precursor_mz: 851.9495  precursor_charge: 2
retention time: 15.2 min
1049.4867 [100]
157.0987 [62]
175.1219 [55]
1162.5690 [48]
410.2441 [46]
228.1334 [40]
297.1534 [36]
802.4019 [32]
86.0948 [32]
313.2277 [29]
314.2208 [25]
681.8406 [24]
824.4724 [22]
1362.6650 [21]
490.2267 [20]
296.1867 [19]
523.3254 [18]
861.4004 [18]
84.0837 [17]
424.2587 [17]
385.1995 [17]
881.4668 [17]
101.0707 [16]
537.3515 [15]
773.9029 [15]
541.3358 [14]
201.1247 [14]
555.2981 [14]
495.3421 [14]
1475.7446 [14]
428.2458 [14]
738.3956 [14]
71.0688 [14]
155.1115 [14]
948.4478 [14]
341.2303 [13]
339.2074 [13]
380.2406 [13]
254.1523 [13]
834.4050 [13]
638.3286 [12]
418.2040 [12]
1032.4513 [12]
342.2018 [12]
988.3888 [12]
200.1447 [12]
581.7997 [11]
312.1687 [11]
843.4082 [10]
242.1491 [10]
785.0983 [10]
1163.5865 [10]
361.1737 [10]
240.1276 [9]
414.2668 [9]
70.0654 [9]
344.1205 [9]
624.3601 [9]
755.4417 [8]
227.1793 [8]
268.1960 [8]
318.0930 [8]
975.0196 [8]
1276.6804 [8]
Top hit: VGALSIITSNKEEADR (confidence 99%)
Modified residues: none | Molecular formula: C71H123N21O27 | Error: -3.1 ppm | Cleavages seen: 12 of 15 | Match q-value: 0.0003 | Neutral mass: 1701.884 Da | Residues whose order the peaks leave open: N10-E12, A14-D15
Assigned peaks: 86.0948: Imm-L/I, 157.0987: b2+, 175.1219: y1+, 200.1447: a3+, 201.1247: internal LS, 227.1793: internal II, 228.1334: b3+, 242.1491: internal GAL, 313.2277: a4+, 341.2303: b4+, 361.1737: y3+, 410.2441: b5-H2O+, 428.2458: b5+, 490.2267: y4+, 523.3254: b6-H2O+, 541.3358: b6+, 581.7997: y10++, 638.3286: y11++, 681.8406: y12++, 738.3956: y13++, 755.4417: b8+, 773.9029: y14++, 802.4019: y15++, 824.4724: b9-H2O+, 843.4082: precursor-NH3++, 861.4004: y7+, 948.4478: y8+, 1032.4513: y9-NH3+, 1049.4867: y9+, 1162.5690: y10+, 1163.5865: y10+ M+1, 1362.6650: y12+, 1475.7446: y13+

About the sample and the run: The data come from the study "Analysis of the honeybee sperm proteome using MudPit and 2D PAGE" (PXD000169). The sample originates from Apis mellifera. The sample: material: sperm; time: adult male, 2-3 weeks after emergence; method: MudPIT, strong cation exchange then C18, Agilent QTOF. Protein cleavage by trypsin.